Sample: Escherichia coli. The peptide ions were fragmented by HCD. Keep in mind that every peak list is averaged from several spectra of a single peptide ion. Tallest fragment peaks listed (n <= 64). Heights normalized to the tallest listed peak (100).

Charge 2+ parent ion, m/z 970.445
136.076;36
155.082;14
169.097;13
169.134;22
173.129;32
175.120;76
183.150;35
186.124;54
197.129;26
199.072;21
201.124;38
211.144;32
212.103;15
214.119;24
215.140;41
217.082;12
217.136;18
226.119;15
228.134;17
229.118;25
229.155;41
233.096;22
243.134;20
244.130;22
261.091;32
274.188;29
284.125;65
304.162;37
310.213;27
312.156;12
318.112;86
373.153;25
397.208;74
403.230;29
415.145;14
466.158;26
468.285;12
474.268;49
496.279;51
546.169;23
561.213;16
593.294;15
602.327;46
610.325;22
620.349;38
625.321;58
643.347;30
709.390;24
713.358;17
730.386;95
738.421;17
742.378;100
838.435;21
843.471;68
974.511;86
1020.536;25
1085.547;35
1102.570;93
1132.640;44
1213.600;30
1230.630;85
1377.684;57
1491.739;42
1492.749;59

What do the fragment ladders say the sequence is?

A precursor at m/z 970.445 with charge 2+ means a neutral mass of 1938.875 Da.

With water plus a proton (19.018) as the starting point, the y ladder from the C-terminus reads:
y1 175.120: +156.102 = R
y2 304.162: +129.042 = E
y3 403.230: +99.068 = V
y4 474.268: +71.038 = A
y5 602.327: +128.059 = Q
y6 730.386: +128.059 = Q
y7 843.471: +113.085 = L/I
y8 974.511: +131.040 = M
y9 1102.570: +128.059 = Q
y10 1230.630: +128.060 = Q
y12 1491.739: +261.109 = a gap consistent with F + N
Beyond the last y ion, up to the whole peptide (MH+): 448.14 = residues not identified by this step

We read the b series from the N-terminus, starting from a proton (1.007):
b2 261.091: +260.084 = a gap consistent with E + M
b3 318.112: +57.021 = G

Between the cleavages of b 318.112 and y 1491.739, by the precursor mass: 131.04 = M

Together the steps give [gap 260.084]GM[gap 261.109]QQMLQQAVER, with each open stretch written as its mass. Any L could be I.

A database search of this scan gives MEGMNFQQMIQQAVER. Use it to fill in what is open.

ME accounts for the 260.084 gap (calc. 260.083).
NF accounts for the 261.109 gap (calc. 261.111).
Whole peptide: calculated 1938.875 Da, measured 1938.875.

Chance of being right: 99%
Fragment ions: 175.120 -> y1; 201.124 -> VE-CO internal; 229.118 -> VE internal; 233.096 -> a2; 261.091 -> b2; 304.162 -> y2; 318.112 -> b3; 403.230 -> y3; 474.268 -> y4; 546.169 -> b5-NH3; 602.327 -> y5; 713.358 -> y6-NH3; 730.386 -> y6; 843.471 -> y7; 974.511 -> y8; 1085.547 -> y9-NH3; 1102.570 -> y9; 1213.600 -> y10-NH3; 1230.630 -> y10; 1491.739 -> y12; 1492.749 -> y12 iso1